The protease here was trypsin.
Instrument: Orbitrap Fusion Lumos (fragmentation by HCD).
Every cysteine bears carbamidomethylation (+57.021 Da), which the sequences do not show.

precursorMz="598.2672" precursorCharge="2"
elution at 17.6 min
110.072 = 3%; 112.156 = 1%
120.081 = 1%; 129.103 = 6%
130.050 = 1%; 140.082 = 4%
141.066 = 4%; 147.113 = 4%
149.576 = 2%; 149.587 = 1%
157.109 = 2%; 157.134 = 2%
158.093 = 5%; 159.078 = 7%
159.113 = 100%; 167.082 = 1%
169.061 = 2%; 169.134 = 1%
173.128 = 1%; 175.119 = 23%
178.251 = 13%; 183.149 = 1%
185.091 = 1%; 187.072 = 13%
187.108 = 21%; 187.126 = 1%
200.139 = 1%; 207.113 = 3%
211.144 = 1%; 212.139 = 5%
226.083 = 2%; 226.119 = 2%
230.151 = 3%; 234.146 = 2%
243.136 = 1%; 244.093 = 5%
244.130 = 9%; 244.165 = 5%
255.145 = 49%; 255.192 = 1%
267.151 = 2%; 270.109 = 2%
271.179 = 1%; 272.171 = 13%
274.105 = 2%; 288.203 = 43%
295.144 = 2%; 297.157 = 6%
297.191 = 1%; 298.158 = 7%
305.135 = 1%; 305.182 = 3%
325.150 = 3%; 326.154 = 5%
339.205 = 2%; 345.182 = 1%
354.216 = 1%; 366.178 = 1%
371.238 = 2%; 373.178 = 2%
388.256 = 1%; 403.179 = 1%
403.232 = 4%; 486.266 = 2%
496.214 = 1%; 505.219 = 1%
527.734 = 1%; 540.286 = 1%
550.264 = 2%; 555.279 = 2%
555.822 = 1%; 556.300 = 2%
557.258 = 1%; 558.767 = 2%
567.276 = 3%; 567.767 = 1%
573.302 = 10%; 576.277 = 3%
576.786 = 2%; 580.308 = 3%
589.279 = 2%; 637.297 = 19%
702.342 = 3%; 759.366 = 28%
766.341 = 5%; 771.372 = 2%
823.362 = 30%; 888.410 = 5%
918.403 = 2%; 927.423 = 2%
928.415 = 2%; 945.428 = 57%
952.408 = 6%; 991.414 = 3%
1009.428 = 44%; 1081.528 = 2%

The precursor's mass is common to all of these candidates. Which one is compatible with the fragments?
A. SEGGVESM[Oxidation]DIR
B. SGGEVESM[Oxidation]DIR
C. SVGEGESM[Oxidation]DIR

Final answer: C, SVGEGESM[Oxidation]DIR.

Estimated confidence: confident
Marked peaks:
* 157.109 = y(1)-H2O+
* 158.093 = y(1)-NH3+
* 159.078 = internal GE-CO
* 159.113 = a(2)+
* 169.061 = internal GE-H2O
* 175.119 = y(1)+
* 187.072 = internal GE
* 187.108 = b(2)+
* 226.083 = internal GEG-H2O
* 226.119 = b(3)-H2O+
* 244.093 = internal GEG
* 244.130 = b(3)+
* 271.179 = y(2)-NH3+
* 274.105 = internal GES
* 288.203 = y(2)+
* 403.179 = y(7)-H2O++
* 403.232 = y(3)+
* 486.266 = y(4)-CH4SO+
* 496.214 = y(9)-H2O++
* 505.219 = y(9)++
* 550.264 = y(4)+
* 573.302 = y(5)-CH4SO+
* 637.297 = y(5)+
* 702.342 = y(6)-CH4SO+
* 759.366 = y(7)-CH4SO+
* 766.341 = y(6)+
* 823.362 = y(7)+
* 888.410 = y(8)-CH4SO+
* 945.428 = y(9)-CH4SO+
* 952.408 = y(8)+
* 991.414 = y(9)-H2O+
* 1009.428 = y(9)+